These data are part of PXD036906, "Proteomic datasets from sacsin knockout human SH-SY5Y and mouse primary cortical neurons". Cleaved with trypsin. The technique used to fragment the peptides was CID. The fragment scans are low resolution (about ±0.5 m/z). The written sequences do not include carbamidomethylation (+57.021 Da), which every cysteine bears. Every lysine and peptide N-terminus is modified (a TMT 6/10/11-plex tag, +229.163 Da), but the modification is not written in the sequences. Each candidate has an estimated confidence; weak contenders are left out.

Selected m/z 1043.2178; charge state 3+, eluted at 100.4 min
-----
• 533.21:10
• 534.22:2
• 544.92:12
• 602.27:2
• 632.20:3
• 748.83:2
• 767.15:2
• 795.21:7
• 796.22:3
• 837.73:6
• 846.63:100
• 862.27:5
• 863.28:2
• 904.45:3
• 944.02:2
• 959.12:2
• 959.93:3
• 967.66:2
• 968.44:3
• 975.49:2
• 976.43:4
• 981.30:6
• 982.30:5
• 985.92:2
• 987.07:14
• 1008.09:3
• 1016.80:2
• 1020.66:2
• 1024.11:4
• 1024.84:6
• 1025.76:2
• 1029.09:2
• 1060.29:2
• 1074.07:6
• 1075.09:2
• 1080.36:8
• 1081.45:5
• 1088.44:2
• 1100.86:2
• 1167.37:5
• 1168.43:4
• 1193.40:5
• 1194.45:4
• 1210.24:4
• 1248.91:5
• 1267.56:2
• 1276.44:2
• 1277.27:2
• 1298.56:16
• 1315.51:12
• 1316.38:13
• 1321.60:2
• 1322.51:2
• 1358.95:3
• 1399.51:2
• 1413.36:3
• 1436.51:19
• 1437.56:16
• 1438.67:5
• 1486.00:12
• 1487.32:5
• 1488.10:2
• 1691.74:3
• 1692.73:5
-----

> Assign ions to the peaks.
- y5, 862.27
- y6 +L, 975.49
- y7 +L, 1088.44
- y7^2, 544.92
- y12, 1691.74
- y12^2, 846.63
- y16^2, 1074.07
- b3 +TSD, 533.21
- b4 +V, 632.20
- b5 +Y, 795.21
- b6 +W, 981.30
- b7 +V, 1080.36
- b8 +L, 1193.40
- b9 +Q, 1321.60
- b10 +D, 1436.51
- y9-NH3, 1315.51
- b20^2 or y19^2, 1298.56
- b3 iso1, 534.22
- b5 iso1, 796.22
- y5 iso1, 863.28
- b7 iso1, 1081.45
- b8 iso1, 1194.45
- b10 iso1, 1437.56

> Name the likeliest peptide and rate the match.
TSDVYWVLQDPVYEDLLSENRK (confidence 0.99)

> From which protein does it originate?
N-acetylneuraminate (7)9-O-acetyltransferase (Casd1, Q7TN73), residues 201 to 222.